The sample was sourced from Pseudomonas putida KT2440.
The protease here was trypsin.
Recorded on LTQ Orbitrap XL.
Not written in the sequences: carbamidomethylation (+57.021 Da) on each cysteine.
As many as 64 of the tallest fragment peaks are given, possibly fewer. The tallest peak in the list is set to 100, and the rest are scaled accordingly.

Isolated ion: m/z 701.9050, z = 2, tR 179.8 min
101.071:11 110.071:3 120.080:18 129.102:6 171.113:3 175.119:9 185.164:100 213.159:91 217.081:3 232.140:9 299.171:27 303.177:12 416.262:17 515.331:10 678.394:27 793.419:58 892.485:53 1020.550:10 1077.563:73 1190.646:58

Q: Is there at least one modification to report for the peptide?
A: Negative.

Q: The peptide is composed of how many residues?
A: A total of 13 residues.

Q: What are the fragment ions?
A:
y1 +R	175.119
y2 +G	232.140
y3 +A	303.177
y4 +L	416.262
y5 +V	515.331
y6 +Y	678.394
y7 +D	793.419
y8 +V	892.485
y9 +Q	1020.550
y10 +G	1077.563
y11 +L	1190.646
b2 +LV	213.159
a2	185.164
internal LG	171.113
internal LGQ	299.171
immonium Q	101.071

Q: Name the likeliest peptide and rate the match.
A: LVLGQVDYVLAGR
Match confidence: 99%
Alternative assignments: nothing close

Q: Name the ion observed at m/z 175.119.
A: It is y1 at m/z 175.119: the last residue (R), charge 1+.

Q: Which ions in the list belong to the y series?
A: y1, y2, y3, y4, y5, y6, y7, y8, y9, y10 and y11.